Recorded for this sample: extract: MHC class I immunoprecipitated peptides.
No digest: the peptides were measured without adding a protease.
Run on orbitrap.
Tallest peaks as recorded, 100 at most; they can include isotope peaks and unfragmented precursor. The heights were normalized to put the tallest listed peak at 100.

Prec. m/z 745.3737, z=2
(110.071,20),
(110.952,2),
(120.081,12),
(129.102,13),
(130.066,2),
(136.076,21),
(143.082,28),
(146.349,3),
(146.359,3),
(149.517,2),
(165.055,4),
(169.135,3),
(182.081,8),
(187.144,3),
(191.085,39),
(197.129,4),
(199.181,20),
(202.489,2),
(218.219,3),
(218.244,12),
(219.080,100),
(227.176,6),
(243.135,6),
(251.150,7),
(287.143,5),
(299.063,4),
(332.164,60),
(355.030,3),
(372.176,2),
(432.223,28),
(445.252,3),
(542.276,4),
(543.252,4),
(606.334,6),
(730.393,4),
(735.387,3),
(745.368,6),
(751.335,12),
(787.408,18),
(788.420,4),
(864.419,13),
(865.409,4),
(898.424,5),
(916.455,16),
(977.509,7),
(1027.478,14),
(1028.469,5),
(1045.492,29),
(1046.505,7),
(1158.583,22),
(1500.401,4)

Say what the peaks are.
110.07  Imm-H
136.08  Imm-Y
182.08  y1
191.09  a2
199.18  LI-CO internal
219.08  b2
227.18  LI internal
243.14  IE internal
251.15  HL internal
332.16  b3
372.18  IEE internal
432.22  y3
445.25  b4
542.28  y4-H2O
543.25  y4-NH3
730.39  y6
745.37  prec++
787.41  y7
916.46  y8
1027.48  y9-H2O
1028.47  y9-NH3
1045.49  y9
1158.58  y10

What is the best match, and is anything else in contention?
SMLIEEGGLQHLY
Assignment confidence: very high, 99%